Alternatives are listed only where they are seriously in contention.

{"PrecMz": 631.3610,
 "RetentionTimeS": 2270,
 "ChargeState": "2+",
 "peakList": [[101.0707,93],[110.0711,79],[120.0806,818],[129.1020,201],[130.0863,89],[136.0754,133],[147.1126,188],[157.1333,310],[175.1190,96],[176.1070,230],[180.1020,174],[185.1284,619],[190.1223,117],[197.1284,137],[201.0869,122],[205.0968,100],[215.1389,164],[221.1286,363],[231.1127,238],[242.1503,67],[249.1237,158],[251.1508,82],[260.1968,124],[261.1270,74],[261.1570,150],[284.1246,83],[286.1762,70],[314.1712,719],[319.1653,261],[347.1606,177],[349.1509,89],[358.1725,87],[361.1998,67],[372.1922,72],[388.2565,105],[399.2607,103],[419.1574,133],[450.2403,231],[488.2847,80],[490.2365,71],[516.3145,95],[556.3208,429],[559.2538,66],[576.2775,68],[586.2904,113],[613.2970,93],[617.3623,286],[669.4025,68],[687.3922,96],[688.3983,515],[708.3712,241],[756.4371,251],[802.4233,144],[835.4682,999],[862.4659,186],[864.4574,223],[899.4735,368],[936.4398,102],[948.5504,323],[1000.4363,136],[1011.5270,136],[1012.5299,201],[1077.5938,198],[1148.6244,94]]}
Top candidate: LAEIFATQQLK (near certain, 99%)
Modifications: none
Elemental formula: C58H96N14O17
Monoisotopic mass: 1260.7078 Da
Bond coverage: 10 of 10
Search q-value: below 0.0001
Peak identities: imm. Q = 101.07, imm. F = 120.08, y(1)-H2O = 129.10, y(1)-NH3 = 130.09, y(1) = 147.11, a(2) = 157.13, b(2) = 185.13, internal-AE = 201.09, internal-QL = 242.15, y(2) = 260.20, a(3) = 286.18, b(3) = 314.17, internal-TQQ = 358.17, y(3) = 388.26, y(4) = 516.31, y(5) = 617.36, y(6) = 688.40, y(7) = 835.47, y(8) = 948.55, y(9) = 1077.59, y(10) = 1148.62
Probable co-eluting peptide: FTFGVGYQVNK/2 at m/z 630.32, with b(2) = 249.12, y(2) = 261.16, y(4) = 488.28, y(6) = 708.37, y(8) = 864.46, y(9) = 1011.53

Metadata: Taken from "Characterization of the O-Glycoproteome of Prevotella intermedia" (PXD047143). Sample source (organism): Prevotella intermedia ATCC 25611 = DSM 20706. Experimental condition: strain: ATCC 25611. The enzyme used for digestion was trypsin. Instrument | Orbitrap Fusion Lumos.